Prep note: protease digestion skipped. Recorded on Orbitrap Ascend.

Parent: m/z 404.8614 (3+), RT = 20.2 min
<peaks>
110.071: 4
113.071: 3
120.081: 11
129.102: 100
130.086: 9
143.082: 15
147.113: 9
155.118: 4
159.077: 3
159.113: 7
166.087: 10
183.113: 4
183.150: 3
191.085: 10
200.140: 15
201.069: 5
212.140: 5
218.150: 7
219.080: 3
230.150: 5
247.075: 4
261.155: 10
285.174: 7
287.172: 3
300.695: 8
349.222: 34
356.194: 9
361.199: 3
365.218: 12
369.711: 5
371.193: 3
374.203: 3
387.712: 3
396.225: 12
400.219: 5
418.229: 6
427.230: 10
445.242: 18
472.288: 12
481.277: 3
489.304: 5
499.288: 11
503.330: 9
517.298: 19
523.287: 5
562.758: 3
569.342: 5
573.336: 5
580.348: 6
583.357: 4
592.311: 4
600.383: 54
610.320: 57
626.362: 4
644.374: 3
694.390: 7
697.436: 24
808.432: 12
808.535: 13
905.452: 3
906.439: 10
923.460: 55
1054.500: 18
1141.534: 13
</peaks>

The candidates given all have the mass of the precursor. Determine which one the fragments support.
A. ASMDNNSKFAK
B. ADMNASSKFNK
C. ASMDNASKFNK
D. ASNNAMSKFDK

Option: A; peptide: ASMDNNSKFAK.

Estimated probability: 99%
Interpreted peaks: {"120.081": "immonium F", "129.102": "y1-H2O", "130.086": "y1-NH3", "147.113": "y1", "159.077": "b2", "183.113": "y3++", "200.140": "y2-H2O", "218.150": "y2", "365.218": "y3", "562.758": "y10-NH3++", "580.348": "y5", "694.390": "y6", "808.432": "y7", "905.452": "y8-H2O", "906.439": "y8-NH3", "923.460": "y8", "1054.500": "y9", "1141.534": "y10"}
Likely also present: KTSTVPPSLRK, charge 3, m/z 405.25; its peaks: b2 230.150, b4 418.229, y4 503.330, b5 517.298, y5 600.383, y6 697.436